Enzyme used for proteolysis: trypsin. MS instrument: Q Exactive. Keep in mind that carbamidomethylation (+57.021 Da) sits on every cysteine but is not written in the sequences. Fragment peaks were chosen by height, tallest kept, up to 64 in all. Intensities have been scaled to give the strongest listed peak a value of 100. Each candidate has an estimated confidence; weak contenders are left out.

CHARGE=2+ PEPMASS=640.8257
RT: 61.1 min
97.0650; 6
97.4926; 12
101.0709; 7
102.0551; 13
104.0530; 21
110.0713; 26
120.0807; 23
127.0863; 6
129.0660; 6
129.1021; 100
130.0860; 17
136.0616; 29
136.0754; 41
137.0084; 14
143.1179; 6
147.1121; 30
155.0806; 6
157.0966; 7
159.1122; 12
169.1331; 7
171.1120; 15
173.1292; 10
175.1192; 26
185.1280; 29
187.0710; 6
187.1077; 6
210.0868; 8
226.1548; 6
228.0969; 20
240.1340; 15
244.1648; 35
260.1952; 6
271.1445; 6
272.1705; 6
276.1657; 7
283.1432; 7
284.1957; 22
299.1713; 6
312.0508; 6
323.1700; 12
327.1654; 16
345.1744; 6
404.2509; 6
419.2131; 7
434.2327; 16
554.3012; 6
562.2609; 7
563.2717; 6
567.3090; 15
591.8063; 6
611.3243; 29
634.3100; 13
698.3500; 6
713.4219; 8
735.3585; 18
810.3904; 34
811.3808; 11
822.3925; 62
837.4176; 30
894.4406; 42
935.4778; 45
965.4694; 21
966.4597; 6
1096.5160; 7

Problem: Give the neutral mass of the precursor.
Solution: 1279.637 Da. Working: subtract the proton mass 1.00728 from the m/z, then multiply by 2.

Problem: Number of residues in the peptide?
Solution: Number of residues: 13.

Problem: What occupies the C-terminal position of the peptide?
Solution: Arginine (R).

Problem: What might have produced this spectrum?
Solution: IAMAGPEGPGQPR
P(correct): 99%

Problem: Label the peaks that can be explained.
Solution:
101.07	imm Q
102.06	imm E
104.05	imm M
175.12	y1
185.13	b2
272.17	y2
419.21	y8++
554.30	y5
611.32	y6
837.42	y8
894.44	y9
965.47	y10
1096.52	y11

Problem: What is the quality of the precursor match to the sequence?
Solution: Calculated m/z: 640.8244; error: +2.0 ppm.

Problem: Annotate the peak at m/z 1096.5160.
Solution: m/z 1096.5160 is assigned as y11, that is, the last 11 residues (MAGPEGPGQPR), charge 1+.

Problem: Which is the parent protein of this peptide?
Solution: Zinc finger piccolo-type domain-containing protein (EGK_11633, G7MIM0, Macaca mulatta), residues 2527 to 2539 (other genes whose proteins hold it: 1).